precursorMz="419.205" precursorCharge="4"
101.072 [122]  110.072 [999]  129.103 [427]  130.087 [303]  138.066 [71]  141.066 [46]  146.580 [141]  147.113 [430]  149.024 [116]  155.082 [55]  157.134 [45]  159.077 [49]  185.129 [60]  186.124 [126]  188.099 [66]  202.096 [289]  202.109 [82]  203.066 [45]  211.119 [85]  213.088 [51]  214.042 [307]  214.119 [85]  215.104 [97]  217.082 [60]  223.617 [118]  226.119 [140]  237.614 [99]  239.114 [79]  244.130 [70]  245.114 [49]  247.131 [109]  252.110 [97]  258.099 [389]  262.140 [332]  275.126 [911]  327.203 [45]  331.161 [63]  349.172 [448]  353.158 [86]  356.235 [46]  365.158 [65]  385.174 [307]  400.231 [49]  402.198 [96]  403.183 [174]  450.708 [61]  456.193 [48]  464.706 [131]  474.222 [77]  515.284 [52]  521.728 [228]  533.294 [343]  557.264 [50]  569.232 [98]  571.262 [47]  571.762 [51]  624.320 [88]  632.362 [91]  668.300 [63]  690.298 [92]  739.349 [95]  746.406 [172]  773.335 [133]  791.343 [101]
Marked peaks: y1 +K = 147.11, y2 +D = 262.14, y3 +S = 349.17, y5 +IA = 533.29, y6 +V = 632.36, y7 +N = 746.41, b2 +HH = 275.13, b2++ = 138.07, b3 +Q = 403.18, b3++ = 202.10, b4 +A = 474.22, b4++ = 237.61, b6 +SE = 690.30, b7 +T = 791.34, b8++ +H = 464.71, b9++ +N = 521.73, b10++ +V = 571.26, y1-H2O = 129.10, y1-NH3 = 130.09, y2-H2O = 244.13, y2-NH3 = 245.11, y3-H2O = 331.16, y4-H2O = 402.20, y5-H2O = 515.28, b3-H2O = 385.17, b7-H2O = 773.34, b8-NH3++ = 456.19, a2 = 247.13, internal AS-H2O = 141.07, internal IA-CO = 157.13, internal AS = 159.08, internal IA = 185.13, internal NV-CO = 186.12, internal SD = 203.07, internal TH-CO = 211.12, internal NV = 214.12, internal SE = 217.08, internal TH = 239.11, internal HN = 252.11, internal NVI = 327.20, internal THN = 353.16, Q immonium = 101.07, H immonium = 110.07, b10++ isotope = 571.76
Proposed sequence: HHQASETHNVIASDK
Probability: 0.99
Calculated mass: 1672.7917 Da
Intensity explained: 78%
Backbone bonds with an ion: 11 of 14

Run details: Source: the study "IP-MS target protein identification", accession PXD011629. Recorded for this sample: material: SDS-PAGE gel band of immunoprecipitate; treatment: immunoprecipitation with monoclonal antibody; extract: antibody pull-down, in-gel digest. Digestion protease: trypsin. Fragmentation method: HCD.